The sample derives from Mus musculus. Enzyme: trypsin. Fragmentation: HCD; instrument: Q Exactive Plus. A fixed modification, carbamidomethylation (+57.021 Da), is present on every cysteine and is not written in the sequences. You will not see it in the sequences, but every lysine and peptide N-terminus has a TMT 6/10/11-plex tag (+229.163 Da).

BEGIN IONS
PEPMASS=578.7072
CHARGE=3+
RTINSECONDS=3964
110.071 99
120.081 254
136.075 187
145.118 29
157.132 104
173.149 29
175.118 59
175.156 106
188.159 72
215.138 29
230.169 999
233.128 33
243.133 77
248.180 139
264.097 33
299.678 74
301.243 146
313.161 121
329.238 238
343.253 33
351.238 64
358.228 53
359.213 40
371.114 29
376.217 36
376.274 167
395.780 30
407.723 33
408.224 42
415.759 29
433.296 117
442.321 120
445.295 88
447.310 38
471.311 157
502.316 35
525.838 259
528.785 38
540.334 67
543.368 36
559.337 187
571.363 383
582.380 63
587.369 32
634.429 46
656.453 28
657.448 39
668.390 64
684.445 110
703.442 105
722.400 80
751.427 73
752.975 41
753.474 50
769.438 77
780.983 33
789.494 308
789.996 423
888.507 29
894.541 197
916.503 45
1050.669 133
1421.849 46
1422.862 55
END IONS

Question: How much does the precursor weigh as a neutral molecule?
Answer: Applying (m/z − 1.00728) × 3 yields 1733.100 Da.

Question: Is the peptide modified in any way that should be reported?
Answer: Modifications to report: none.

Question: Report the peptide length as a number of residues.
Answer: Residues: 9.

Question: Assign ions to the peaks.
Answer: 230.17 cleaved tag, 571.36 b3+, 525.84 y5++, 136.08 imm. Y, 376.27 y1+, 1050.67 y5+, 442.32 b2+, 433.30 y2+, 684.45 b4+, 582.38 y6++, 543.37 a3+, 343.25 b1+, 395.78 y3++, 656.45 a4+

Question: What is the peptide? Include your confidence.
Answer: IVEIPYKGK (prob. 99%)